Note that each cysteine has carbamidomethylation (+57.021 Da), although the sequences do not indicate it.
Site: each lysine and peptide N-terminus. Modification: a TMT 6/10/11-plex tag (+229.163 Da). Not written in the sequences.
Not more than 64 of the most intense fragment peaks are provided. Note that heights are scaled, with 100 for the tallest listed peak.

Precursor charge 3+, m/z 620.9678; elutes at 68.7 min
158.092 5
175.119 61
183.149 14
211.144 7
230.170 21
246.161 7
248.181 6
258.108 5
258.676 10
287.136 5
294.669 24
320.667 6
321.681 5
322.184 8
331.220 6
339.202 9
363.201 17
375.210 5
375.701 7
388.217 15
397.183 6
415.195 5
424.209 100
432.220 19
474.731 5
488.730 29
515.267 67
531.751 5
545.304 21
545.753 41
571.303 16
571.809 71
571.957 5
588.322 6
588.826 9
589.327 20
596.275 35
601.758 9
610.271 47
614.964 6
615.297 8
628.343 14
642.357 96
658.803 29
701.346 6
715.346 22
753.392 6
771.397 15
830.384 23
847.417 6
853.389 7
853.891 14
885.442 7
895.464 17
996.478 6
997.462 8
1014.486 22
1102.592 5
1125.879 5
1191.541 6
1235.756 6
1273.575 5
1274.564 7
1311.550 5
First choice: SRDSGDENEPIQER
Assignment confidence: near certain, 99%
Theoretical neutral mass: 1859.8812 Da | Error: +0.2 ppm | Explained intensity: 63% | Bond coverage: 8 of 13 | Source protein: Palladin (PALLD, Q8WX93) | Observed mass: 1859.882 Da
Fragment ions: 424.21 b6^2+ | 642.36 y5 | 175.12 y1 | 610.27 b9^2+ | 545.75 b8^2+ | 488.73 b7^2+ | 658.80 b10^2+ | 294.67 b3^2+ | 830.38 b6-17 | 1014.49 y8 | 715.35 b11^2+ | 230.17 whole tag | 545.30 y4 | 432.22 y3 | 571.30 b3-17 | 771.40 y6 | 183.15 internal PI-28 | 339.20 internal PIQ | 601.76 b9-17^2+ | 615.30 precursor-17^3+ | 997.46 y8-17 | 211.14 internal PI | 885.44 y7 | 753.39 y6-18 | 614.96 precursor-18^3+ | 847.42 b6 | 996.48 y8-18 | 321.68 y5^2+ | 158.09 y1-17 | 258.11 internal QE | 1273.58 y11 | 415.20 y3-17 | 287.14 y2-17

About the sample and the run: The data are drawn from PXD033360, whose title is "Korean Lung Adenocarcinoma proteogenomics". The biological source of the sample is Homo sapiens. Experimental condition: material: lung tissue; clinical group: never-smoker lung adenocarcinoma without EGFR or ALK alteration; extract: tryptic peptides, high-pH reversed-phase fraction, global proteome; fraction: 10. The protease here was trypsin. Recorded with HCD fragmentation (instrument: Q Exactive).